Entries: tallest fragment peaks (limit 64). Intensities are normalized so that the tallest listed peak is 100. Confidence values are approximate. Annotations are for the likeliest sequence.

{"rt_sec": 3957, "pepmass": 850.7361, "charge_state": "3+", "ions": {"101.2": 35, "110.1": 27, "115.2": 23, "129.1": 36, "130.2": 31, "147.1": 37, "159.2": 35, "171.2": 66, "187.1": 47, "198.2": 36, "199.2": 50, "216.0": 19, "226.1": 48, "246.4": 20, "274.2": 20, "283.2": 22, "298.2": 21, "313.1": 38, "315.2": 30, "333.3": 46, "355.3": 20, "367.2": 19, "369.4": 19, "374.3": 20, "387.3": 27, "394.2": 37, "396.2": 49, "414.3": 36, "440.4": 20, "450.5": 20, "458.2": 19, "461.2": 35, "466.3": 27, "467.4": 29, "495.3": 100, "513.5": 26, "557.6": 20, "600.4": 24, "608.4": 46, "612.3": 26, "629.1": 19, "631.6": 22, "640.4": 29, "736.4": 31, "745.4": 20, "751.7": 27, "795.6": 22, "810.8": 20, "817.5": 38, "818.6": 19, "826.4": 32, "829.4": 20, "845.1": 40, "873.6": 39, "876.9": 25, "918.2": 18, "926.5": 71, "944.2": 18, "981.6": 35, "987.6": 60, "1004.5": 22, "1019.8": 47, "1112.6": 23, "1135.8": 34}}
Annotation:
* 110.1 = H immonium
* 129.1 = y1-H2O
* 147.1 = y1
* 171.2 = a2
* 199.2 = b2
* 246.4 = y2
* 333.3 = y3
* 414.3 = b4
* 450.5 = b9^2
* 495.3 = b5-H2O
* 513.5 = y12^3 or b5
* 600.4 = b6
* 608.4 = y5
* 640.4 = y10^2
* 736.4 = y6
* 817.5 = y21^3 or y13-H2O^2
* 826.4 = y13^2
* 845.1 = p-H2O^3
* 873.6 = y7
* 876.9 = y14^2
* 926.5 = y15^2
* 1004.5 = y8
* 1019.8 = y17^2
* 1112.6 = y19^2
ID: TPQSVSVVTNEEM[Oxidation]QMHQFQSVK
Est. probability: 0.90
Not ruled out: TPQSVSVVTNEEMQM[Oxidation]HQFQSVK (confidence 0.10)
Calculated monoisotopic mass: 2549.1890 Da
Mass error: -1.0 ppm
Matched intensity: 46%
Cleavages seen: 16 of 21
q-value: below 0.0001
Order not fixed by the main ion series: T1-P2, N10-E12, M13-Q14, F18-Q19

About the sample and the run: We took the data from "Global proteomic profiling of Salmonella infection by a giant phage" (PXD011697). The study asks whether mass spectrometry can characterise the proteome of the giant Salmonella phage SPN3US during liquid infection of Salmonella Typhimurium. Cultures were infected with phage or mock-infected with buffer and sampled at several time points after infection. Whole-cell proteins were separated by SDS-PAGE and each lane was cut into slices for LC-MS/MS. The sample: organism: Salmonella enterica serovar Typhimurium; material: cells; medium: M9CA medium with glucose. Protease: trypsin. Measurements were performed with Orbitrap Fusion Lumos as the instrument. MS2 resolution: low (0.5 m/z tolerance).